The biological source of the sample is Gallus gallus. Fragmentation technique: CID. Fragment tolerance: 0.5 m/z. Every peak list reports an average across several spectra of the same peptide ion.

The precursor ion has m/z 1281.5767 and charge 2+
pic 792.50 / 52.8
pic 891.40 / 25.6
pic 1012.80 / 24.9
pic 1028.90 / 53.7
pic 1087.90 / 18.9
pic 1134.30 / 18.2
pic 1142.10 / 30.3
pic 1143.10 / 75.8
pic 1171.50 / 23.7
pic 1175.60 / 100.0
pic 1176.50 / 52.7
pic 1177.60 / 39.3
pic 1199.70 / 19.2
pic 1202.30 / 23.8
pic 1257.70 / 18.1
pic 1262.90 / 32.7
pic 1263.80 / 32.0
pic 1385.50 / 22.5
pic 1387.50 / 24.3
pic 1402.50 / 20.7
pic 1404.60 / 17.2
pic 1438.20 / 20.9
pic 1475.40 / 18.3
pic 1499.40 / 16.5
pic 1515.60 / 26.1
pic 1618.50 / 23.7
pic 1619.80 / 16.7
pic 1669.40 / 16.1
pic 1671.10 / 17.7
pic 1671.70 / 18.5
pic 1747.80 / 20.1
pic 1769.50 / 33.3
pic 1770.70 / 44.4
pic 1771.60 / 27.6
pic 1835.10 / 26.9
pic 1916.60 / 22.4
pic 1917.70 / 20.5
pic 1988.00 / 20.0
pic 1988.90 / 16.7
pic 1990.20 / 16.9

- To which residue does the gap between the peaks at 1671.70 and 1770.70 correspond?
  It works out to 99.00, which fits valine (V) (residue mass 99.07).

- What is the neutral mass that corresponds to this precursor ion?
  2561.139 Da. Working: subtract the proton mass 1.00728 from the m/z, then multiply by 2.

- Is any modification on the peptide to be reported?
  No modification to report.

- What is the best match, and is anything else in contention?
  CSSPYSCSECLQVFHVFAGEALGK
Match probability: 99%

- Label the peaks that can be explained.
  y8 = 792.50; y9 = 891.40; b20(2+) = 1087.90; y21(2+) = 1143.10; y11 = 1175.60; y11 iso1 = 1176.50; y12-NH3 = 1257.70; b13 = 1387.50; y13 = 1402.50; y14 = 1515.60; b15 = 1671.70; y16 = 1747.80; b16 = 1770.70; b16 iso1 = 1771.60; y17 = 1835.10

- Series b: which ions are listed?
  b13, b15, b16 and b20.

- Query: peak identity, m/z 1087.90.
  m/z 1087.90 is identified as b20(2+), representing the first 20 residues (CSSPYSCSECLQVFHVFAGE), charge 2+.

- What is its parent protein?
  Vitellogenin-1 (VTG1, P87498), residues 448 to 471.

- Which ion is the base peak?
  m/z 1175.60 is identified as y11, representing the last 11 residues (FHVFAGEALGK), charge 1+.